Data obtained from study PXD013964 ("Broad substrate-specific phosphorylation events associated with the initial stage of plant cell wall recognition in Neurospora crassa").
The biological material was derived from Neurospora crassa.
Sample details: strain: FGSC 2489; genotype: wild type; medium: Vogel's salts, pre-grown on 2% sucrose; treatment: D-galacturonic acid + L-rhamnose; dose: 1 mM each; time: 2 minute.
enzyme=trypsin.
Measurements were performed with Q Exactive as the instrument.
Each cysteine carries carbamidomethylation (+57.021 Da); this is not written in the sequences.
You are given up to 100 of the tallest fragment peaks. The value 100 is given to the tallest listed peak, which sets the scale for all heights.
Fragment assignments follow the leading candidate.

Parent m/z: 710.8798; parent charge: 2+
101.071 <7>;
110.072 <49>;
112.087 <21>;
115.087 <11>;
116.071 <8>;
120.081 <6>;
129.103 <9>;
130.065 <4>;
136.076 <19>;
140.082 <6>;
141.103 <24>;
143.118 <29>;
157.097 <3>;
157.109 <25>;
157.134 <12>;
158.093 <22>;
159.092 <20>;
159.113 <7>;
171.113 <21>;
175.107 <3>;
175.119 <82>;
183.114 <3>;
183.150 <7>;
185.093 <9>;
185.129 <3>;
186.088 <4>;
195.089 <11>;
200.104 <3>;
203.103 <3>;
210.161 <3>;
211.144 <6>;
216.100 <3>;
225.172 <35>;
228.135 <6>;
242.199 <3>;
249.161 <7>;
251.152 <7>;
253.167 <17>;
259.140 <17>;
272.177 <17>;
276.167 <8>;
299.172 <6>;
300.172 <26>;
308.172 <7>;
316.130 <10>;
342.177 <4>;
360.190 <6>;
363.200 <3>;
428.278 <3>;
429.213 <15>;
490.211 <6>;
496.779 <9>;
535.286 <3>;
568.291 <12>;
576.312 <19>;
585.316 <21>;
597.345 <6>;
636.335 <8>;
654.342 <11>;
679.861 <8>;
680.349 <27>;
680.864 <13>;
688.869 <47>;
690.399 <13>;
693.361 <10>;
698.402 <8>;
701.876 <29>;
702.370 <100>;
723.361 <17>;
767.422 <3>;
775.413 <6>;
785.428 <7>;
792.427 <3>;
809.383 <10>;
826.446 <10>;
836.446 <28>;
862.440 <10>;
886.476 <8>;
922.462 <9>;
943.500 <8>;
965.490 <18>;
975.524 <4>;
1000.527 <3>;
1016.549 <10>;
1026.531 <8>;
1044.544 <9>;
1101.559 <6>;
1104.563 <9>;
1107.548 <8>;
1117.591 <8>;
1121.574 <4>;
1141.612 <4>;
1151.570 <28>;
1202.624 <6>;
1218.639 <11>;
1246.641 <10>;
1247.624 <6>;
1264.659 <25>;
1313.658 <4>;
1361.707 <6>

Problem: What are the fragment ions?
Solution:
y1 +R: 175.119
y2 +T: 276.167
y5 +GTT: 535.286
y6 +T: 636.335
y7 +S: 723.361
y8 +L: 836.446
y9 +E: 965.490
y10 +W: 1151.570
y11 +L: 1264.659
b4: 585.316
b5 +L: 698.402
b6 +S: 785.428
b7 +T: 886.476
b8 +G: 943.500
b9 +T: 1044.544
b11 +TT: 1246.641
y1-H2O: 157.109
y1-NH3: 158.093
y2-NH3: 259.140
y3-NH3: 360.190
y11-NH3: 1247.624
b2-NH3: 253.167
b4-NH3: 568.291
b6-H2O: 767.422
b9-H2O: 1026.531
a2: 242.199
a3: 428.278
a9: 1016.549
p-H2O++: 701.876
p-NH3++: 702.370
int TT-CO: 175.107
int TT-H2O: 185.093
int TT: 203.103
int LW-CO: 272.177
int LW: 300.172
int WE: 316.130
int LWE: 429.213
immonium R-NH3: 112.087
immonium W: 159.092

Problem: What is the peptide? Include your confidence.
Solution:
- RLWELSTGTTTR | 99%

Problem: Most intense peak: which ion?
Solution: Ion p-NH3++ is the peak at m/z 702.370: the whole peptide after loss of ammonia.

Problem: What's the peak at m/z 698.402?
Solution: The signal at m/z 698.402 corresponds to b5, namely the first 5 residues (RLWEL), charge 1+.

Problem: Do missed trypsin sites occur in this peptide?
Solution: Yes: after R1 (1 in all).